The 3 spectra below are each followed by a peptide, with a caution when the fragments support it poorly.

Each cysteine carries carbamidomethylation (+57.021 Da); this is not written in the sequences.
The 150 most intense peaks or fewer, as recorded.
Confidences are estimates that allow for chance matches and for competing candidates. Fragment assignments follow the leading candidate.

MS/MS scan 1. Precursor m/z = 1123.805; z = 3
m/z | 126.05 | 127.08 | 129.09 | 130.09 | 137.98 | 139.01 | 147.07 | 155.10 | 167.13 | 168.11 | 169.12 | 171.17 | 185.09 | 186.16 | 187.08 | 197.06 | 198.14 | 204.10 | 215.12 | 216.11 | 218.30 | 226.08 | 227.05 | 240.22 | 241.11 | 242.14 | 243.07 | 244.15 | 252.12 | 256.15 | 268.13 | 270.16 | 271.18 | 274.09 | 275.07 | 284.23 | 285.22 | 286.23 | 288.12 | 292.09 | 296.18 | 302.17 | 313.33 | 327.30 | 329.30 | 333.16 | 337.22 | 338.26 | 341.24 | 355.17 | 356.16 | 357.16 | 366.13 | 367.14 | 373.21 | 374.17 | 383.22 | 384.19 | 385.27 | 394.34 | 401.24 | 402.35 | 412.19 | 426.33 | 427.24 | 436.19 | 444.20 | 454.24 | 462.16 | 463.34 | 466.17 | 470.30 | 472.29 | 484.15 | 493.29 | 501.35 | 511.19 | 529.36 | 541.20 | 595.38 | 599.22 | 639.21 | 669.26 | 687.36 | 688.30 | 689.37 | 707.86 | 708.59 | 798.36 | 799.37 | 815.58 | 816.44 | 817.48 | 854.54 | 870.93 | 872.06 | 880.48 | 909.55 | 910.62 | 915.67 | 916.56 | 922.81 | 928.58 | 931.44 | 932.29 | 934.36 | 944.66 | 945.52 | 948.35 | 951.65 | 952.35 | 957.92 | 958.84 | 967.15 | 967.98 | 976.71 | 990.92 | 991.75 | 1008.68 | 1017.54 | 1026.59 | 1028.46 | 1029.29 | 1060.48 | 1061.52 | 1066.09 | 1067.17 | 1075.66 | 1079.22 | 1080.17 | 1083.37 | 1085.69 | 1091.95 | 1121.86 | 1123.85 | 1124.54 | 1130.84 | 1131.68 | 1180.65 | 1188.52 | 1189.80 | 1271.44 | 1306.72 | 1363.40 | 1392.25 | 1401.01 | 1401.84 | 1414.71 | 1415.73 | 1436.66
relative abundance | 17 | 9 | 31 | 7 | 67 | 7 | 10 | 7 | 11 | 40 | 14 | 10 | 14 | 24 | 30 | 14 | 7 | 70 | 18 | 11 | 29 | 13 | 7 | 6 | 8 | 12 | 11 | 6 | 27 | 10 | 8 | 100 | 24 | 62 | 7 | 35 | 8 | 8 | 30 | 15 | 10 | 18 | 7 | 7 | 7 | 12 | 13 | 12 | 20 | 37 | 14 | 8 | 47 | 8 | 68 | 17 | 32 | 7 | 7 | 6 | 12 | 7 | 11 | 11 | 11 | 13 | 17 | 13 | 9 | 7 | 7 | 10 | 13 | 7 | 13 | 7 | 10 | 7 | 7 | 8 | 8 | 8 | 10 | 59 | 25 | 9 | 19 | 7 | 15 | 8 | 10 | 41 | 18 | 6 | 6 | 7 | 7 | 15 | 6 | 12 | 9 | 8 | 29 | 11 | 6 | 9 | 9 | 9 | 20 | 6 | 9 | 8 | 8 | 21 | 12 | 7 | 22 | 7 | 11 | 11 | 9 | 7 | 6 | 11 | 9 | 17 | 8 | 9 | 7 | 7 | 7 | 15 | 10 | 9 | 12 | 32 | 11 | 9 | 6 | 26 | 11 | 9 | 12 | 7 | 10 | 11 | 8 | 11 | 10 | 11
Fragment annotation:
- y1, 147.07
- y2, 218.30
- y3, 333.16
- y3 2+, 167.13
- y4, 462.16
- y6, 687.36
- y7, 816.44
- y8, 931.44
- y8 2+, 466.17
- y9, 1060.48
- y10, 1188.52
- y12, 1414.71
- y12 2+, 707.86
- y14 2+, 815.58
- y16 2+, 944.66
- y18 2+, 1066.09
- y19 2+, 1130.84
- b2, 187.08
- b3, 288.12
- b4, 401.24
- b5, 472.29
- b6, 529.36
- b9, 880.48
- y1-H2O, 129.09
- y7-H2O, 798.36
- b3-H2O, 270.16
- b4-H2O, 383.22
- b5-H2O, 454.24
- a4, 373.21
- a6, 501.35
- b4-H2O isotope, 384.19
- y6 isotope, 688.30
- y7 isotope, 817.48
- y8 isotope, 932.29
- y9 isotope, 1061.52
- y12 isotope, 1415.73
Plausible peptides: {"VSTLAGPS[Phospho]SDDENEEESKPEKEDEPQEDAK": 0.45, "VSTLAGPSS[Phospho]DDENEEESKPEKEDEPQEDAK": 0.45}
The doubt is over which residue is modified.
From protein: E3 ubiquitin-protein ligase HECTD1 (HECTD1, Q9ULT8); Species: Homo sapiens

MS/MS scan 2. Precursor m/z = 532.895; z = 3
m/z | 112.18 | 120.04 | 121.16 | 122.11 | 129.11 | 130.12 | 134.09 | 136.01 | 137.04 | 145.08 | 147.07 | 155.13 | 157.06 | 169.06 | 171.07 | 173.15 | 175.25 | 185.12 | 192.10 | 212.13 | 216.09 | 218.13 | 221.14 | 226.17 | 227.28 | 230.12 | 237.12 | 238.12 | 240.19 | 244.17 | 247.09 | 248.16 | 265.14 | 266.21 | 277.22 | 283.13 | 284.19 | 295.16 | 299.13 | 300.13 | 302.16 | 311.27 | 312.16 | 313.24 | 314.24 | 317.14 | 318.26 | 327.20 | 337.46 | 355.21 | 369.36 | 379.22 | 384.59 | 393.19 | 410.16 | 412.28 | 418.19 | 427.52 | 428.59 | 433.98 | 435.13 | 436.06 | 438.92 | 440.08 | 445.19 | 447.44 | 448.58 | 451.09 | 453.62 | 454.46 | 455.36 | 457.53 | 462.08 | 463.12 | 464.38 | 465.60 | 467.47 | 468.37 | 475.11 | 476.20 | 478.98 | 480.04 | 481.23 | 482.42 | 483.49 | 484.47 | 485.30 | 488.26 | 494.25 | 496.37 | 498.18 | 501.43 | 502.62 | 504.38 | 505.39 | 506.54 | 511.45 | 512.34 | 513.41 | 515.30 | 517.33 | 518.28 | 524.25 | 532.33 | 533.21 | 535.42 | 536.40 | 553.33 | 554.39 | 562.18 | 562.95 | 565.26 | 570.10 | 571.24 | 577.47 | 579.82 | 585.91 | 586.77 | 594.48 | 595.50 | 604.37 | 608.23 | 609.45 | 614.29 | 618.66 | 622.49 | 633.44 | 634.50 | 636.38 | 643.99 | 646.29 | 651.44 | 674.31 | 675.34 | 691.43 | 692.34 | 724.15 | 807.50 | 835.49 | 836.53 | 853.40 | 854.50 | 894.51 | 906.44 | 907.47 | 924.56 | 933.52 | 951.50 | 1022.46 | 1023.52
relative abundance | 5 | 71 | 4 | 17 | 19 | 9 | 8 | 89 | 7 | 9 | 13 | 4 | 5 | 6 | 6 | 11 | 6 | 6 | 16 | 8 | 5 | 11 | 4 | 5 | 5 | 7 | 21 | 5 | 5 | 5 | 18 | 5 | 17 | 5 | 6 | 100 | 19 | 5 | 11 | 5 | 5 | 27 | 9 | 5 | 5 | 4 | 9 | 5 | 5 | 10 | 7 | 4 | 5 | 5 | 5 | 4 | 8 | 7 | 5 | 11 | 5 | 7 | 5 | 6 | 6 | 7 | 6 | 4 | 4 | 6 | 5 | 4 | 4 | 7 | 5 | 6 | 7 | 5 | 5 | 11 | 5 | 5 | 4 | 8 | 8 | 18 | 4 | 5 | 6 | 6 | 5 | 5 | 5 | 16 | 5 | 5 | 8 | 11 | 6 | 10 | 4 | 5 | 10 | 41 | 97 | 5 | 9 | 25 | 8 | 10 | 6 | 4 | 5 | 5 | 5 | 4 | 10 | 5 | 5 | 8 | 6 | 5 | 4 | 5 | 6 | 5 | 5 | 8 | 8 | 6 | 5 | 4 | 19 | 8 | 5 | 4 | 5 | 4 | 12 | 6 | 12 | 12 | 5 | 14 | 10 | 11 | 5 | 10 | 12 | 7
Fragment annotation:
- y1, 147.07
- y2, 218.13
- y3, 355.21
- y5, 553.33
- y8 3+, 299.13
- y9, 951.50
- y9 2+, 476.20
- y10, 1022.46
- b2, 311.27
- b5, 646.29
- y1-H2O, 129.11
- y5-NH3, 536.40
- y9-H3PO4, 853.40
- y10-H3PO4, 924.56
- a2, 283.13
- y11 2+ or b10-H2O 2+, 562.18
- imm F, 120.04
- imm Y, 136.01
- y5 isotope, 554.39
- y10 isotope, 1023.52
Plausible peptides: {"FYYTAGSSS[Phospho]PTHAK": 0.75, "FYYTAGS[Phospho]SSPTHAK": 0.10, "FYYTAGSS[Phospho]SPTHAK": 0.10}
The doubt is over which residue is modified.
From protein: Claudin-11 (CLDN11, O75508); Species: Homo sapiens

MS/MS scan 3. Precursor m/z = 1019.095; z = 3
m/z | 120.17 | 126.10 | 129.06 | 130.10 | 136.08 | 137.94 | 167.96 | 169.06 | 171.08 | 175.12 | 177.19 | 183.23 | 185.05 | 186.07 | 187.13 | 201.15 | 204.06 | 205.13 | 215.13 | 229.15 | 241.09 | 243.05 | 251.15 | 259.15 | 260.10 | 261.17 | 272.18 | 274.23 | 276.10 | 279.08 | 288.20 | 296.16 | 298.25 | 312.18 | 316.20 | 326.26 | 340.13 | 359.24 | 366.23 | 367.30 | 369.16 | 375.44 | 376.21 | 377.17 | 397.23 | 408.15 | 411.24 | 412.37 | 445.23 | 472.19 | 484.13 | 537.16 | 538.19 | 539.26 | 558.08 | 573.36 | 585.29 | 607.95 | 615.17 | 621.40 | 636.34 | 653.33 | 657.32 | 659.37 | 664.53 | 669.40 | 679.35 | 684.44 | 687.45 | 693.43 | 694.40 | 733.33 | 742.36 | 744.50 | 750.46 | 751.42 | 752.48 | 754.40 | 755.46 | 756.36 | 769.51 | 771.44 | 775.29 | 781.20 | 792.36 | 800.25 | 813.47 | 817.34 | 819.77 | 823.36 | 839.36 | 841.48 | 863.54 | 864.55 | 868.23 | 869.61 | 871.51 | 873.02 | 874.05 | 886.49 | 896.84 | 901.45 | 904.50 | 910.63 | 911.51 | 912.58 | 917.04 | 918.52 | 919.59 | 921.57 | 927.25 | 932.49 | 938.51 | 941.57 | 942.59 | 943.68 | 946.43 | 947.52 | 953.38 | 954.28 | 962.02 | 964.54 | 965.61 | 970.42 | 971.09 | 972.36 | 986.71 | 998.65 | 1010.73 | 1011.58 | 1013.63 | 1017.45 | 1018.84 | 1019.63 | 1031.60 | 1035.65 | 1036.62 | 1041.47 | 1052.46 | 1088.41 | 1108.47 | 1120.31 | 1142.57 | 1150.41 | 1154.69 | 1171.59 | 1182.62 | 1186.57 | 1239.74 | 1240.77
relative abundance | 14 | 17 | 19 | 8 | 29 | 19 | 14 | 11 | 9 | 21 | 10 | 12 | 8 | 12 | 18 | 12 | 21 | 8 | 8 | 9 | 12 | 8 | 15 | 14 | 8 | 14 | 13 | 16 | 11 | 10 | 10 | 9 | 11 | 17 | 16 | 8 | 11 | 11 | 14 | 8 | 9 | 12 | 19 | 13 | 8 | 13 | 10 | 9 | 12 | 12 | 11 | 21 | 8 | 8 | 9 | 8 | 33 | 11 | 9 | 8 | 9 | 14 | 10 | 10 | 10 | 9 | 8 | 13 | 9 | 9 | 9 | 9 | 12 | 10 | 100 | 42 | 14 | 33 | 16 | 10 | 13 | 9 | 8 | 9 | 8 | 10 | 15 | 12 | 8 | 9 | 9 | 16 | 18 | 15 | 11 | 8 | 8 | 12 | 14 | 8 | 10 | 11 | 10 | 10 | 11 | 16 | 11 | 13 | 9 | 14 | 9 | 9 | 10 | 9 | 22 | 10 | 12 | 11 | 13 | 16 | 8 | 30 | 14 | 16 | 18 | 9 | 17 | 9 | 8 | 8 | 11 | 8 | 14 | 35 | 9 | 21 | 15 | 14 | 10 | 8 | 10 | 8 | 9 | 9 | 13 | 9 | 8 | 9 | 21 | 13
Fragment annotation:
- y1, 175.12
- y2, 312.18
- y3, 411.24
- y4, 539.26
- y5, 653.33
- y6, 750.46
- y7, 863.54
- y8, 964.54
- y9, 1035.65
- y10, 1182.62
- y11, 1239.74
- b2, 229.15
- b3, 326.26
- a2, 201.15
- a3, 298.25
- imm F, 120.17
- imm Y, 136.08
- y8 isotope, 965.61
- y9 isotope, 1036.62
- y11 isotope, 1240.77
Plausible peptides: {"LDPYDS[Phospho]S[Phospho]EDDKEYVGFATLPNQVHR": 0.40, "LDPY[Phospho]DSS[Phospho]EDDKEYVGFATLPNQVHR": 0.25, "LDPY[Phospho]DS[Phospho]SEDDKEYVGFATLPNQVHR": 0.15, "LDPY[Phospho]DSSEDDKEY[Phospho]VGFATLPNQVHR": 0.10}
The doubt is over which residue is modified.
From protein: Septin-4 (SEPTIN4, O43236); Species: Homo sapiens

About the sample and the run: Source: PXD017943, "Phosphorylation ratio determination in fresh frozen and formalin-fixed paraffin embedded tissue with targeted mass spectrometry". Biological source: Homo sapiens. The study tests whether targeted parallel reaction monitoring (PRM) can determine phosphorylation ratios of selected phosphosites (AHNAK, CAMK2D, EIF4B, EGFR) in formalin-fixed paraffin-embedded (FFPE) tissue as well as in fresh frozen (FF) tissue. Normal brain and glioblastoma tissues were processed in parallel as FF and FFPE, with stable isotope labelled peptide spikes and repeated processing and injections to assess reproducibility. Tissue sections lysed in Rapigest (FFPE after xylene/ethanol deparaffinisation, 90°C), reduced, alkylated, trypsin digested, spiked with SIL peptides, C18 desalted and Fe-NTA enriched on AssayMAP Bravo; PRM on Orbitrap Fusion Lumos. Which instrument? Orbitrap Fusion Lumos. Expect fragment mass errors of up to 0.5 m/z.